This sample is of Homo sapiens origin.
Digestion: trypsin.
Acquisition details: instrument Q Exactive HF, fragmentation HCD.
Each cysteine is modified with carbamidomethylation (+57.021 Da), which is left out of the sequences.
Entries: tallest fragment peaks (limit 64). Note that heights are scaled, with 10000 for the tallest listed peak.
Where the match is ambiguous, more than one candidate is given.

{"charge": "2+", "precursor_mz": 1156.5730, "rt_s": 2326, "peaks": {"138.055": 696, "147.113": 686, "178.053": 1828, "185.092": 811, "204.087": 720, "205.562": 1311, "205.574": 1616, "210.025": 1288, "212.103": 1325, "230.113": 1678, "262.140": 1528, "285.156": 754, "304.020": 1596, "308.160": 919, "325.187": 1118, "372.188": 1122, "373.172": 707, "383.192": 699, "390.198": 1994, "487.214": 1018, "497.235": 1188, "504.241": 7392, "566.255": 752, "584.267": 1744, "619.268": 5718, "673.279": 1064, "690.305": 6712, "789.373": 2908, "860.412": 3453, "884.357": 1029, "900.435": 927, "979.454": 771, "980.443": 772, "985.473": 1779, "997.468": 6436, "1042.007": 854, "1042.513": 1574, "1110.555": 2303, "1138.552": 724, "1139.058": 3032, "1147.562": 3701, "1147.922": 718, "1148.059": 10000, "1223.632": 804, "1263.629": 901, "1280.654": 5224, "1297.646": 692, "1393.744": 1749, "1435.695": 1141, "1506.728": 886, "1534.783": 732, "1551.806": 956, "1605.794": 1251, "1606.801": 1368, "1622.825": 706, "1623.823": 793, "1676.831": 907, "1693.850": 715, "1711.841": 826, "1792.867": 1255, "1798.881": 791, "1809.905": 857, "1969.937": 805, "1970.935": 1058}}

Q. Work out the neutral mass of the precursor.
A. In daltons, 2311.131, from (m/z − 1.00728) × 2.

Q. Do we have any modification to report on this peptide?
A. Yes. Mods: deamidation on N18.

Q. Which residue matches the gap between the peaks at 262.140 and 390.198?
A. The peaks are 128.058 apart, matching glutamine (Q) with residue mass 128.059.

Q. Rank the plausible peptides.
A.
#1 QTIGNSCGTIGLIHAVAN(deam)NQDK: 85%
#2 QTIGNSCGTIGLIHAVANN(deam)QDK: 10%

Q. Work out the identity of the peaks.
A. 147.113: y1; 212.103: b2-18; 230.113: b2; 262.140: y2; 285.156: internal-IGN; 325.187: b3-18; 372.188: y3-18; 373.172: y3-17; 383.192: b4-17; 390.198: y3; 487.214: y4-17; 497.235: b5-17; 504.241: y4; 584.267: b6-17; 619.268: y5; 673.279: y6-17; 690.305: y6; 789.373: y7; 860.412: y8; 979.454: y9-18; 980.443: y9-17; 985.473: y19^2; 997.468: y9; 1042.007: y20^2; 1042.513: y20^2 13C; 1110.555: y10; 1147.562: precursor-18^2; 1148.059: precursor-17^2; 1223.632: y11; 1263.629: y12-17; 1280.654: y12; 1297.646: b13-18; 1393.744: y13; 1435.695: b14-17; 1506.728: b15-17; 1534.783: y15-17; 1551.806: y15; 1605.794: b16-17; 1606.801: b16-17 13C; 1622.825: b16; 1623.823: b16 13C; 1676.831: b17-17; 1711.841: y16; 1798.881: y17; 1969.937: y19; 1970.935: y19 13C